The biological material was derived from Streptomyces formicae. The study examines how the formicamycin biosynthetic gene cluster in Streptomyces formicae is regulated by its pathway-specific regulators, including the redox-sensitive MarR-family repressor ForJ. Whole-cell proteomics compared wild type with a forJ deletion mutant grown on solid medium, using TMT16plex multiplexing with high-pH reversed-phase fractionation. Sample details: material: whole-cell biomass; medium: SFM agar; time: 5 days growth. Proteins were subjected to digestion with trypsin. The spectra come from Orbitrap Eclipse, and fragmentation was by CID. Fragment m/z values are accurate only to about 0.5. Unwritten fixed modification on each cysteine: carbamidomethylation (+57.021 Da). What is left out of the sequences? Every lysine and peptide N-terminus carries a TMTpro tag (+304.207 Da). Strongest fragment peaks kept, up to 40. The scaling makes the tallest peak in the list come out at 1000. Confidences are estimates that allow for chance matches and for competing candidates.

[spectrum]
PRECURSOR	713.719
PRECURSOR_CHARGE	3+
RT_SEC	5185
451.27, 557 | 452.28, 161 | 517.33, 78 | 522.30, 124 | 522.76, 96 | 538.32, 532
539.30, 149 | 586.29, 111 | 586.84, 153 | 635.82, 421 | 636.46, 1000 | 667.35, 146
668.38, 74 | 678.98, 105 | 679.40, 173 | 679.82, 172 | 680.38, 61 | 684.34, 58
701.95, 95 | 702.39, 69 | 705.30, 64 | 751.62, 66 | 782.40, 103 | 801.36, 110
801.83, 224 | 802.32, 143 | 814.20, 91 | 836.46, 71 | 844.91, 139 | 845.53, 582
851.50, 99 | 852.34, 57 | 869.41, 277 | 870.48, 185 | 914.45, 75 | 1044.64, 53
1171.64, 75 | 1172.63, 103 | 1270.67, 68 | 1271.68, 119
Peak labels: y1 (451.27); y1 13C (452.28); b2 (517.33); b6(2+) (522.30); y2 (538.32); y2 13C (539.30); b7(2+) or b3-H2O (586.29); b8(2+) (635.82); y3 (667.35); y3 13C (668.38); b9(2+) (679.40); b4 (751.62); y4 (782.40); b11(2+) (801.83); b12(2+) (844.91); y5-H2O (851.50); y5-H2O 13C (852.34); y5 (869.41); y5 13C (870.48); b5 (914.45); b7 (1171.64); b8 (1270.67)
Proposed sequence: LVSFYEQVSDESK
Certainty: confident
Alternatives: none
Chemical formula: C84[13C]14H153N17[15N]4O31
Explained intensity: 55%
Backbone bonds with an ion: 10 of 12
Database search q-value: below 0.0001